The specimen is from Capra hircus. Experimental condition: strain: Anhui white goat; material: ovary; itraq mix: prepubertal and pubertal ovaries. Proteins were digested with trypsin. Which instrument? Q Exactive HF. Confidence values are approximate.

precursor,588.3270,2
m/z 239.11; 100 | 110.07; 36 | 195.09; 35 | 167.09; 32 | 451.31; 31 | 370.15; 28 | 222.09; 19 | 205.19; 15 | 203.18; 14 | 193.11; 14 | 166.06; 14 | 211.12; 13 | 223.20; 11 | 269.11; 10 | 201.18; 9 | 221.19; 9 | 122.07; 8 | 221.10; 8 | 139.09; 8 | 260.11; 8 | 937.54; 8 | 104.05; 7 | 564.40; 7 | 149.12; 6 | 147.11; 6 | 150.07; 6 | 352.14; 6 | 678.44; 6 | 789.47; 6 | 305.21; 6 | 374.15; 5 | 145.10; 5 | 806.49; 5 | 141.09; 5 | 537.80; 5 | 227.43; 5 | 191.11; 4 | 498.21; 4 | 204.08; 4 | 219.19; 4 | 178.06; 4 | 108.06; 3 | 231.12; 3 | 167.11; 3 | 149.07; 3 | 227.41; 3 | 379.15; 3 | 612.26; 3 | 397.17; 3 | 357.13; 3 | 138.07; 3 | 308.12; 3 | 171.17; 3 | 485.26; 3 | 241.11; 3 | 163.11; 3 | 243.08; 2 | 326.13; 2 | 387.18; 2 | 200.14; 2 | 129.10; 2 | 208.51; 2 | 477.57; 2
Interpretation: THMQNIK[iTRAQ8plex] (secure)
Modified residues: an iTRAQ 8-plex tag on K7
Chemical formula: C43[13C]7H86N15[15N]O14S
Error: -3.5 ppm
Matched intensity: 50%
Bonds covered: 6 of 6
Residues the ladder does not order: none
Identified fragments:
| m/z | ion |
|---|---|
| 451.31 | y1 |
| 564.40 | y2 |
| 678.44 | y3 |
| 806.49 | y4 |
| 937.54 | y5 |
| 537.80 | y6 2+ |
| 239.11 | b2 |
| 370.15 | b3 |
| 498.21 | b4 |
| 612.26 | b5 |
| 789.47 | y4-NH3 |
| 221.10 | b2-H2O |
| 352.14 | b3-H2O |
| 211.12 | a2 |
| 241.11 | int HM-CO |
| 260.11 | int MQ |
| 269.11 | int HM |
| 374.15 | int MQN |
| 104.05 | imm M |
| 110.07 | imm H |